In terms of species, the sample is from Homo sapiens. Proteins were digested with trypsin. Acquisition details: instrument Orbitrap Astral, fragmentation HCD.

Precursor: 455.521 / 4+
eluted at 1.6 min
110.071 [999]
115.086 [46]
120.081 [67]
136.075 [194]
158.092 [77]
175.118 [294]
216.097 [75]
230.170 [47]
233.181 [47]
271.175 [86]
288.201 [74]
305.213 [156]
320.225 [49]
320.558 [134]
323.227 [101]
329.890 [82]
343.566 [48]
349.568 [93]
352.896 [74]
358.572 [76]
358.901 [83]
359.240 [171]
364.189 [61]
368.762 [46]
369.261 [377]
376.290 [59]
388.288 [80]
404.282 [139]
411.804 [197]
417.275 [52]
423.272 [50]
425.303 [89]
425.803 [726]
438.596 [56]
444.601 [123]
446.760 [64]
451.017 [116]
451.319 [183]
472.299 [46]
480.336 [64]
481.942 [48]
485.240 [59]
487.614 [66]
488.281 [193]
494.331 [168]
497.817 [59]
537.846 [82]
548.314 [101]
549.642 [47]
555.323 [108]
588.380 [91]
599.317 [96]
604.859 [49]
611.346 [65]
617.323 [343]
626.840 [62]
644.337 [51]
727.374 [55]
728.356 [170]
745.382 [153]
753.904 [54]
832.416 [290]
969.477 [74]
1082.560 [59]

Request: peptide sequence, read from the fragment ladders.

The precursor at m/z 455.521 with charge 4+ has a neutral mass of 1818.055 Da.

With water plus a proton (19.018) as the starting point, the y ladder from the C-terminus reads:
y1 175.118: +156.100 = R
y2 288.201: +113.083 = L/I
y3 359.240: +71.039 = A
y4 488.281: +129.041 = E
y5 617.323: +129.042 = E
y6 745.382: +128.059 = Q
y7 832.416: +87.034 = S
y8 969.477: +137.061 = H
y9 1082.560: +113.083 = L/I
How far from the last y ion to MH+? 736.50 = K(+304.21) with the terminal +304.21

Matched to [TMTpro]-K[TMTpro]IHSQEEALR, 1818.061 Da calc. The masses do not tell L from I, so that choice is not read from the ladders.

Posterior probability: 0.99
Peak annotations: 110.071: imm H; 158.092: y1-NH3; 175.118: y1; 216.097: internal SQ; 271.175: y2-NH3; 288.201: y2; 305.213: tag ion; 329.890: b3+++; 358.901: b4+++; 359.240: y3; 364.189: y6-H2O++; 369.261: b1++; 425.803: b2++; 444.601: b6+++; 451.017: parent-H2O++++; 485.240: y8++; 487.614: b7+++; 488.281: y4; 494.331: b3++; 537.846: b4++; 599.317: y5-H2O; 617.323: y5; 727.374: y6-H2O; 728.356: y6-NH3; 745.382: y6; 832.416: y7; 969.477: y8; 1082.560: y9